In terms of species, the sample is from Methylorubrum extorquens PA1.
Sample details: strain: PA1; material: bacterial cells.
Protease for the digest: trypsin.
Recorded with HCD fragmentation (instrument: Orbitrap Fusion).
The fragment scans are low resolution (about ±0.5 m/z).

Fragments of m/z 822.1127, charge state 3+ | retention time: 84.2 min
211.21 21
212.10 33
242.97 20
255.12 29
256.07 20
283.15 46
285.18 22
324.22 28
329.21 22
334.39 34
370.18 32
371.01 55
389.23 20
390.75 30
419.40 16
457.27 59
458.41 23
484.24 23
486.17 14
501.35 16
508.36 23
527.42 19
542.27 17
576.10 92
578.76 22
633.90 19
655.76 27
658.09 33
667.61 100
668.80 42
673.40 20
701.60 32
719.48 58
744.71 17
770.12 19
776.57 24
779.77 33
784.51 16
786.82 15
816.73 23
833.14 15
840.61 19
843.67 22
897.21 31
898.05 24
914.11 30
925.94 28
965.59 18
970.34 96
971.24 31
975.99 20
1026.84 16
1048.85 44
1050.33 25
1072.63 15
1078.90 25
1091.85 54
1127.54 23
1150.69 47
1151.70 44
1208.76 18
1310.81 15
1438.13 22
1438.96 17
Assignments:
457.27,y_4
667.61,y_6
334.39,y_6²⁺
390.75,y_7²⁺
527.42,y_10²⁺
1150.69,y_11
576.10,y_11²⁺
719.48,y_14²⁺
970.34,y_18²⁺
1091.85,y_21²⁺
1127.54,y_22²⁺
212.10,b_3
283.15,b_4
370.18,b_5
673.40,b_8
658.09,b_14²⁺
285.18,y_2-H2O
508.36,b_7-H2O
1072.63,b_23-H2O²⁺
255.12,a_4
458.41,y_4 iso1
668.80,y_6 iso1
Candidate: GGPASGVFLQITADPSADLPIPGRK (firm)
Mods: none
Matched intensity: 49%
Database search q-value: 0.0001
Protein: Transaldolase (tal, A0AAX3WE21)
Observed mass: 2463.316 Da
Order taken from the database: G1-P3, G6-V7, L9-I11, T12-D14, S16-D18, P20-I21, P22-K25